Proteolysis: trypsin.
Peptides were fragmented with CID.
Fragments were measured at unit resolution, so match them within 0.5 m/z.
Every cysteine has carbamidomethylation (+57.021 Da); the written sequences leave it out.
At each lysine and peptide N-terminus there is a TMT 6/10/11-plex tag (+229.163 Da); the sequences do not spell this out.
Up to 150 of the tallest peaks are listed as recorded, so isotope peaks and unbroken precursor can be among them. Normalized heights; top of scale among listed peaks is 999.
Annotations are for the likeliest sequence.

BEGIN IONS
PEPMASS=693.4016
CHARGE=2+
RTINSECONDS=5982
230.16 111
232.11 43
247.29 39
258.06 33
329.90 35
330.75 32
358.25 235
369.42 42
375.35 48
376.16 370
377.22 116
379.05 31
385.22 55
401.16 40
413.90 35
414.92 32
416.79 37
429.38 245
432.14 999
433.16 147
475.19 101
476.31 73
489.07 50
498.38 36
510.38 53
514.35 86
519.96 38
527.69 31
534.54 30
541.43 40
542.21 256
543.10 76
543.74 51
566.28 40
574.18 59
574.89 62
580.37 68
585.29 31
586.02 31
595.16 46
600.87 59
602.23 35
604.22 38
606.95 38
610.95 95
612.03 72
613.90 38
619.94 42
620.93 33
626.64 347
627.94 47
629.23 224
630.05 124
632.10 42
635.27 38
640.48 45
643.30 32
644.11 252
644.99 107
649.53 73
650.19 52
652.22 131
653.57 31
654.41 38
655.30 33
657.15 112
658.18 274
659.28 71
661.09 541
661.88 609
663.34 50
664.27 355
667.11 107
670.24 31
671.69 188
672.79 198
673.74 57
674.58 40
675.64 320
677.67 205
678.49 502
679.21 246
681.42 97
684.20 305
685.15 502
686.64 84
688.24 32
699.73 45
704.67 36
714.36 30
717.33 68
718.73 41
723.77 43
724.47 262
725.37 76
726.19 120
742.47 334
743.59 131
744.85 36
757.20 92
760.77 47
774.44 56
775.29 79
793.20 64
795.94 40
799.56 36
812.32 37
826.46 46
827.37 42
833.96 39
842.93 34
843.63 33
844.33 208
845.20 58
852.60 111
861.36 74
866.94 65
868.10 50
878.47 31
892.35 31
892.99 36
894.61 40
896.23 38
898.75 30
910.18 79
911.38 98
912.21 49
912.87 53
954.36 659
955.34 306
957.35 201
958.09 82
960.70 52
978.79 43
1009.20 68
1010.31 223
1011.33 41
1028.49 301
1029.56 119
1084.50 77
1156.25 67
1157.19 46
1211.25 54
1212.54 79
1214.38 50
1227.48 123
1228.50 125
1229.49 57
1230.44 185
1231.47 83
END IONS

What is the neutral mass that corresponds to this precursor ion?
By the relation M = (m/z − 1.00728) × 2, M is 1384.789 Da.

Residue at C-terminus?
Arginine, i.e. R.

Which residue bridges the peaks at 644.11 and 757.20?
Here the gap is 113.09, a match for leucine or isoleucine (L/I) with its residue mass of 113.08.

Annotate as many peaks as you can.
232.11 is y_2; 432.14 is y_4; 644.11 is y_6; 757.20 is y_7; 844.33 is y_8; 957.35 is y_9; 1028.49 is y_10; 358.25 is b_1; 429.38 is b_2; 542.21 is b_3; 629.23 is b_4; 742.47 is b_5; 954.36 is b_7; 724.47 is b_5-H2O; 401.16 is a_2; 514.35 is a_3; 684.20 is precursor-H2O++; 685.15 is precursor-NH3++; 433.16 is y_4 M+1; 543.10 is b_3 M+1; 644.99 is y_6 M+1; 743.59 is b_5 M+1; 845.20 is y_8 M+1; 955.34 is b_7 M+1; 1029.56 is y_10 M+1

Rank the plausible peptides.
- QALSIPDSLGR - near certain

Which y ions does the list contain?
y2, y4, y6, y7, y8, y9 and y10.

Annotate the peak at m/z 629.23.
The ion at m/z 629.23 is b_4, corresponding to the first 4 residues (QALS), charge 1+.

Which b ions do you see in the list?
b1, b2, b3, b4, b5 and b7.

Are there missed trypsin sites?
No missed cleavages.